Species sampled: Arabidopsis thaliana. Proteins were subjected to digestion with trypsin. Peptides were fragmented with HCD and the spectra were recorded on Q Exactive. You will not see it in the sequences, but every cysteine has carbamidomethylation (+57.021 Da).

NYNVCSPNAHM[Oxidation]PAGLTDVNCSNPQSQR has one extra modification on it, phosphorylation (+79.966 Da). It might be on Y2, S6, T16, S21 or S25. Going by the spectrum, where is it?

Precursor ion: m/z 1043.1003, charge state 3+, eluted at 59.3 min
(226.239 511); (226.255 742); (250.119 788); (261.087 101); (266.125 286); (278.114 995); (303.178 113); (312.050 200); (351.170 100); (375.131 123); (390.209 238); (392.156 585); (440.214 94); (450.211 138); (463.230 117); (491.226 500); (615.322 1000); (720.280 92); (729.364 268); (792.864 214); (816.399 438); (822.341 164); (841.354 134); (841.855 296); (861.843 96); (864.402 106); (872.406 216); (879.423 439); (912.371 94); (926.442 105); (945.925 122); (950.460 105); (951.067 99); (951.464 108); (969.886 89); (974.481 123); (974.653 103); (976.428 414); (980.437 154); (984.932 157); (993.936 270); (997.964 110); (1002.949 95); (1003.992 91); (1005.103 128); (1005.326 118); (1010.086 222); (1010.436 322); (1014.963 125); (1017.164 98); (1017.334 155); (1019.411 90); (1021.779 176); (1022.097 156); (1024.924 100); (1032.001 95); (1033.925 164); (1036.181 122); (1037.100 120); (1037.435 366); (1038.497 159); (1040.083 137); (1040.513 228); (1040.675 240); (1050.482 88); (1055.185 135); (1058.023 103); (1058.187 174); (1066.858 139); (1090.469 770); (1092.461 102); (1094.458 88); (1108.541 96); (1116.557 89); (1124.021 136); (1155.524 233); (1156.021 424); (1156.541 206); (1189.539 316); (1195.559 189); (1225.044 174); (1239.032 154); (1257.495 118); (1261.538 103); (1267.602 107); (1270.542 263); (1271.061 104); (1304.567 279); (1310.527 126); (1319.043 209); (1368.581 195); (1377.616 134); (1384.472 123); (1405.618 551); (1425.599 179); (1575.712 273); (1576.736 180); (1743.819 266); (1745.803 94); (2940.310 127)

S6 bears the modification, and the peptide is NYNVCS[Phospho]PNAHM[Oxidation]PAGLTDVNCSNPQSQR. A modification at S6 accounts for b2 at 278.114, b3 at 392.156 and b4 at 491.226, whereas one at Y2 does not. S6 fits y12 at 1405.618, y14 at 1575.712 and y16 at 1743.819; the alternative, T16, fails to. Putting the modification on S6 matches y7 at 816.399, y9 at 1090.469 and y12 at 1405.618; putting it on S21 does not.

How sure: confident
Fragment matches:
250.119 a2
261.087 b2-NH3
278.114 b2
303.178 y2
375.131 b3-NH3
390.209 y3
392.156 b3
463.230 a4
491.226 b4
615.322 y5
720.280 b6-H3PO4
729.364 y6
816.399 y7
861.843 b15^2
872.406 y16^2
912.371 b16^2
945.925 y17^2
969.886 b17^2
976.428 y8
1010.436 precursor-H3PO4^3
1019.411 b18^2
1037.100 precursor-H2O^3
1037.435 precursor-NH3^3
1090.469 y9
1155.524 y21^2
1156.021 y21^2 iso1
1189.539 y10
1239.032 y22^2
1304.567 y11
1310.527 y23-NH3^2
1319.043 y23^2
1368.581 y24^2
1384.472 b11
1405.618 y12
1425.599 y25^2
1575.712 y14
1743.819 y16